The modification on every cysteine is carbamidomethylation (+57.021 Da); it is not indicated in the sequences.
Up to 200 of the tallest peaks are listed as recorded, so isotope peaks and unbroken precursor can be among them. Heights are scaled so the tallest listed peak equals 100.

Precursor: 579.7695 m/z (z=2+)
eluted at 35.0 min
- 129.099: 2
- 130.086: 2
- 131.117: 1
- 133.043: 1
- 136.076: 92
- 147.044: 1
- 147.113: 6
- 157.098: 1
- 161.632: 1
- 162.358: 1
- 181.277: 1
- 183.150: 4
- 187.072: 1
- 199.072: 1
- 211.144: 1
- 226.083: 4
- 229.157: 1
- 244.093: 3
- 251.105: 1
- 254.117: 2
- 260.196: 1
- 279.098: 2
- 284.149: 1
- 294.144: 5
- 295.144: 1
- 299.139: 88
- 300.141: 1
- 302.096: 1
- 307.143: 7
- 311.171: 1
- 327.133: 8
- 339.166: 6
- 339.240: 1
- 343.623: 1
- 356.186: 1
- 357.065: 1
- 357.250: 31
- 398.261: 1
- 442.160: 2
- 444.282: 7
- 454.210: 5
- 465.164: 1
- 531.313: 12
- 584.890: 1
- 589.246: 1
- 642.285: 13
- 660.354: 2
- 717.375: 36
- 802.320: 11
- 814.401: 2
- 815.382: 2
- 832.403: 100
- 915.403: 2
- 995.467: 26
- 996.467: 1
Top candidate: YYN[Deamidated]GESSPLK
Reliability: near certain, 99%
Close rivals: none
Mods: deamidation on N3
Chemical formula: C52H75N11O19
Monoisotopic mass: 1157.5241 Da
Precursor error: +0.3 ppm
Intensity explained: 85%
Cleavages seen: 9 of 9
Species: Plasmodium falciparum
Precursor neutral mass: 1157.524 Da
Fragment ions:
| m/z | ion |
|---|---|
| 832.403 | y8 |
| 136.076 | imm. Y |
| 299.139 | a2 |
| 717.375 | y7 |
| 357.250 | y3 |
| 995.467 | y9 |
| 531.313 | y5 |
| 327.133 | b2 |
| 444.282 | y4 |
| 147.113 | y1 |
| 183.150 | internal PL-CO |
| 130.086 | y1-NH3 |
| 279.098 | internal YN[Deamidated] |
| 442.160 | b3 |
| 660.354 | y6 |
| 815.382 | y8-NH3 |
| 211.144 | internal PL |
| 339.240 | y3-H2O |
| 465.164 | internal YN[Deamidated]GE |
| 260.196 | y2 |
| 187.072 | internal GE |
| 302.096 | internal N[Deamidated]GE |
| 996.467 | y9 13C |
| 300.141 | a2 13C |

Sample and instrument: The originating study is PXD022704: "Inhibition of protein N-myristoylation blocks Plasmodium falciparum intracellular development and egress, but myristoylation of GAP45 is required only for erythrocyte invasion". Organism(s): Plasmodium falciparum 3D7. The sample: strain: 3D7; material: schizont-stage parasites (saponin-lysed infected erythrocytes); treatment: vehicle (DMSO); time: 11 hours labelling, 34 to 45 hours post-invasion; medium: RPMI 1640 with Albumax II; extract: YnMyr-labelled proteins, neutravidin enriched. Digestion was done with trypsin. Source instrument: Q Exactive.